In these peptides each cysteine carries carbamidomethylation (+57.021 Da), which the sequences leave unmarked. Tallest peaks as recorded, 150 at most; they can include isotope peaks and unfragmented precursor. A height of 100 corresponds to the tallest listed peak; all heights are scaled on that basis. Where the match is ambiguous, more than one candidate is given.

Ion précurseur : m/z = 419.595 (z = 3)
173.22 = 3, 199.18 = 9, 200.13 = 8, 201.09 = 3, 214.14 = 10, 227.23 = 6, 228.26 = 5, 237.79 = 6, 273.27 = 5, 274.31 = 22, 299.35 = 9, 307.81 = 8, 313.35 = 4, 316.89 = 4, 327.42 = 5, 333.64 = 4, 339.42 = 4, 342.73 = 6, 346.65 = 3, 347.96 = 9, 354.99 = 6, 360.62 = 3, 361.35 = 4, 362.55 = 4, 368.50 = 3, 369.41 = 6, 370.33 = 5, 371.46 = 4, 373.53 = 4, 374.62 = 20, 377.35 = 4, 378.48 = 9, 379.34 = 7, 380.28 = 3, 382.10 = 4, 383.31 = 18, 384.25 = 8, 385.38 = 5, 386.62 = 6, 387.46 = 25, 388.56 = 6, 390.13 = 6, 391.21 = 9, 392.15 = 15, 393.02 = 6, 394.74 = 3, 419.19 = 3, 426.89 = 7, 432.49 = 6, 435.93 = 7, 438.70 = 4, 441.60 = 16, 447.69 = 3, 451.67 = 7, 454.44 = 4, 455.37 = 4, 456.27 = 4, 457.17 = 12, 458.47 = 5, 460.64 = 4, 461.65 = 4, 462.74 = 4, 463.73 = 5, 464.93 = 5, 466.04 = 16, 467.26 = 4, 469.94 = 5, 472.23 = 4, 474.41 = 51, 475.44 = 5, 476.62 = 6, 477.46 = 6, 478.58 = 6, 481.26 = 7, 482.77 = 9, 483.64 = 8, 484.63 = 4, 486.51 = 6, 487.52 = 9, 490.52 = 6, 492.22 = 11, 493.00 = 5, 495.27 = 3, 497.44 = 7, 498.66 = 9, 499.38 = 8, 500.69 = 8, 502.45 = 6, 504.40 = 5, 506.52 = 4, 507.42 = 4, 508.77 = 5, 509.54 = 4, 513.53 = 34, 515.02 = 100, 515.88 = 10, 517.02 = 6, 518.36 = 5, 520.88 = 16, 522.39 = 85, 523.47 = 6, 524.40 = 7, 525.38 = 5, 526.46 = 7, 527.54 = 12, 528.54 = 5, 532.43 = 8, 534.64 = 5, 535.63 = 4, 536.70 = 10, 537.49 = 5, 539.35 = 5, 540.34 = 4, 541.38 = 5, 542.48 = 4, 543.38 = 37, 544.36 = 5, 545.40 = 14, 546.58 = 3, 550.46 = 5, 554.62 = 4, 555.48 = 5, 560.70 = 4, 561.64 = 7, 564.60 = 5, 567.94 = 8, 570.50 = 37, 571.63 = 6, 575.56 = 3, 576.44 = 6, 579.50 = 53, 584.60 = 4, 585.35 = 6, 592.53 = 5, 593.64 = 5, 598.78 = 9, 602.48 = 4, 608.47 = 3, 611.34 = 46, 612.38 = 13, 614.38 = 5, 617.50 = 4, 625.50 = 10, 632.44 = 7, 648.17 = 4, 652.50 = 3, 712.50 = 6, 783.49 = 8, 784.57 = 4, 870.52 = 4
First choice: KVVQETGIKVR
Chance of being right: 80%
Other contenders: another sequence or form (prob. 20%)
Precursor neutral mass: 1255.763 Da
Fragment ions: y2 (274.31) | a3 (299.35) | b4 (455.37) | y8²⁺ (466.04) | b9²⁺ (492.22) | y9²⁺ or y4 (515.02)

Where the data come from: organism=Bos taurus. The sample: material: follicular fluid extracellular vesicles; setting: small antral follicles 3-6 mm; extract: SDS-PAGE 10 bands, in-gel trypsin digest. Proteolysis: trypsin. The measurements were made on LTQ Orbitrap Velos. Low-resolution MS/MS; allow 0.5 m/z on fragment masses.